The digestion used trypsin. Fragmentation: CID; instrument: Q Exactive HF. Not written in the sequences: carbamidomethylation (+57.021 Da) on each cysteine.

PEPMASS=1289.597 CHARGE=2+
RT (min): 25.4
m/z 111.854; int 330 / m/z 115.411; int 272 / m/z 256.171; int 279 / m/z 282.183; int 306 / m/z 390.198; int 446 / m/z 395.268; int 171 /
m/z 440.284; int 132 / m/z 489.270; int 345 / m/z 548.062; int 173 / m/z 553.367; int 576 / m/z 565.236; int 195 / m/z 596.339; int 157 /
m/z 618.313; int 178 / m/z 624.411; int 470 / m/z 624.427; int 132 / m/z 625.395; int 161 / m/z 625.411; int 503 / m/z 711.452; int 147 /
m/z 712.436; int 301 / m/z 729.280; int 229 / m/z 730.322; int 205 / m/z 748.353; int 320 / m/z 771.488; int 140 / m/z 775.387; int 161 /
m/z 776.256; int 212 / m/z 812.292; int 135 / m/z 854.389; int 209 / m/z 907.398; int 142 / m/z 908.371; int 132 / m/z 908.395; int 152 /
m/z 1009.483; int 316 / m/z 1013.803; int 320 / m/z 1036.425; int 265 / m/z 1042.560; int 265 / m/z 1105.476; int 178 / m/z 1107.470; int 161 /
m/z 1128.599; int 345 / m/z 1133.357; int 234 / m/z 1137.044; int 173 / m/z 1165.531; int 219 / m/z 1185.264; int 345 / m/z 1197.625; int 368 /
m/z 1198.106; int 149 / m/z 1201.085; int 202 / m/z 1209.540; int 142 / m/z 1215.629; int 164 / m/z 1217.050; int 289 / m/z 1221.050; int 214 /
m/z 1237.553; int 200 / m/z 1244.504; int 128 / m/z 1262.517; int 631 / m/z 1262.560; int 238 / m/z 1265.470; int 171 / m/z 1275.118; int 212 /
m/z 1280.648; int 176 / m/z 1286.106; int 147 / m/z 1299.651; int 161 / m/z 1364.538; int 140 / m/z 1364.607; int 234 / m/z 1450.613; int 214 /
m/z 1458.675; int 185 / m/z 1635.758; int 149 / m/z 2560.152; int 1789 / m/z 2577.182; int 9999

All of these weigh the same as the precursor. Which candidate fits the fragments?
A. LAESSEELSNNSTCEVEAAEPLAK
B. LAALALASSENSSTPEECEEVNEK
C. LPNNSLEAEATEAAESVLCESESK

B. Count the b and y ions that match: 0 for A, 14 for B and 0 for C.

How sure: near certain
Assignments: b_3 at 256.171, y_3 at 390.198, b_5 at 440.284, y_4 at 489.270, b_6 at 553.367, y_5 at 618.313, b_7 at 624.411, b_8 at 711.452, y_6-NH3 at 730.322, y_7 at 907.398, y_7 13C at 908.395, y_8 at 1036.425, y_20 2+ at 1105.476, b_12 at 1128.599, b_13-H2O at 1197.625, b_13 at 1215.629, y_10-H2O at 1244.504, y_10 at 1262.517, b_14-NH3 at 1299.651, y_12 at 1450.613